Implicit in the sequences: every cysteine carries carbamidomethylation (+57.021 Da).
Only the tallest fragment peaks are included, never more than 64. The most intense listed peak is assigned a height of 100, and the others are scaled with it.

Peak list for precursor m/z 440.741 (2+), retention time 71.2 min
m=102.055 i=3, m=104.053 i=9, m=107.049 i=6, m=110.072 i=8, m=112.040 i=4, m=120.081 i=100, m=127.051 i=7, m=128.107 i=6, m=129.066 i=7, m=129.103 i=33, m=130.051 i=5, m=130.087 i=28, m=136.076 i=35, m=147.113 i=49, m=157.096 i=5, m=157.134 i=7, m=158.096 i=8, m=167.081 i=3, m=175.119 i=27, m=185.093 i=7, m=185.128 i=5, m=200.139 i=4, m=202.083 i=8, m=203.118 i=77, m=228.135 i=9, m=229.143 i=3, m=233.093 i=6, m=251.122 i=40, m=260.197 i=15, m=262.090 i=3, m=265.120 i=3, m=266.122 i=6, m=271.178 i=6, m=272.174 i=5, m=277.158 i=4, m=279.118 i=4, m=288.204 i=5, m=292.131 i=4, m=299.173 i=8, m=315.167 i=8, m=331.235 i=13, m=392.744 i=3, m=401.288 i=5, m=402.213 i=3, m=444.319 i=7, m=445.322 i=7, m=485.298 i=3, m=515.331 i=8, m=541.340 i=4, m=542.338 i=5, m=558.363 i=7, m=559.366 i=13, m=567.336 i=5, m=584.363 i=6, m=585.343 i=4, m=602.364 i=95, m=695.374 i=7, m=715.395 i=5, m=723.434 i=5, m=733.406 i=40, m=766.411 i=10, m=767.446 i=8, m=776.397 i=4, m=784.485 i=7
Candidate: FMSNLLR (prob. 0.70); else FMSNIIR (prob. 0.25)
The sequence fits with Ile and with Leu.
Fragment assignments (best match): 120.08 (imm. F), 602.36 (y5), 251.12 (a2), 733.41 (y6), 175.12 (y1), 104.05 (imm. M), 228.14 (internal NL), 315.17 (internal SNL), 202.08 (internal SN), 515.33 (y4), 271.18 (y2-NH3), 288.20 (y2), 715.40 (y6-H2O), 401.29 (y3), 279.12 (b2), 200.14 (internal NL-CO), 585.34 (y5-NH3)

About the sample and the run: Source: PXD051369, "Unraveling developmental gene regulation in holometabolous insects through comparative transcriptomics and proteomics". The analysed material came from Bombyx mori. Sample conditions: material: whole animal; time: pupa, day 3 post-pupation; stage: pupa. The digest was prepared with trypsin. Fragmentation: HCD; instrument: Orbitrap Exploris 480.